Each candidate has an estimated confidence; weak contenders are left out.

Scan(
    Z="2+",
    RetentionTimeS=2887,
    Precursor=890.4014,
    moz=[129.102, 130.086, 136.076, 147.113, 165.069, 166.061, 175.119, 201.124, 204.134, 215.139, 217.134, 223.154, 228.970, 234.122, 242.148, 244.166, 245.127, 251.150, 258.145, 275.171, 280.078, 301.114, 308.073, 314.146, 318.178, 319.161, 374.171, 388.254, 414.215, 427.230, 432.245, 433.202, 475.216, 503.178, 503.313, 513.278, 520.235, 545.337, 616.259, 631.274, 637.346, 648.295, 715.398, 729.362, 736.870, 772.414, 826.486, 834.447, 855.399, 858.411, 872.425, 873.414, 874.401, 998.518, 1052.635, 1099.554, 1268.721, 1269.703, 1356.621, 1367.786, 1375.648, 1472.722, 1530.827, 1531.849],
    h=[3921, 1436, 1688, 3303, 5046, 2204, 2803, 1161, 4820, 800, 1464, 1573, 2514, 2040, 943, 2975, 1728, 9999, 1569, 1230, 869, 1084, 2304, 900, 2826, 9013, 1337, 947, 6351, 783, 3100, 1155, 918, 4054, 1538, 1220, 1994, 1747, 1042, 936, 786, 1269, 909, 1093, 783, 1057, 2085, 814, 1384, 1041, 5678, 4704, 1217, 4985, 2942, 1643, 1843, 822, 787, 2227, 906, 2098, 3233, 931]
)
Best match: M[Oxidation]C[Carbamidomethyl]PFETPEGPN[Deamidated]SGLVK
Match probability: 0.98
Lower-ranked matches: none found
Molecular formula: C76H118N18O27S2
Monoisotopic mass: 1778.7855 Da
Matched intensity: 18%
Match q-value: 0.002
Measured neutral mass: 1778.788 Da
Stretches of unproven order: M1-C2, F4-E5, P7-E8, P10-N11, S12-V15
Fragment assignments: y(1)-H2O = 129.102, y(1)-NH3 = 130.086, y(1) = 147.113, a(2) = 280.078, b(2) = 308.073, y(5) = 503.313, y(7) = 715.398, y(14)^2 = 736.870, y(8) = 772.414, y(10) = 998.518, y(11) = 1099.554, y(13) = 1375.648, y(14) = 1472.722

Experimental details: The proteins had been digested by trypsin. MS2 spectra: HCD, acquired on Orbitrap Exploris 480.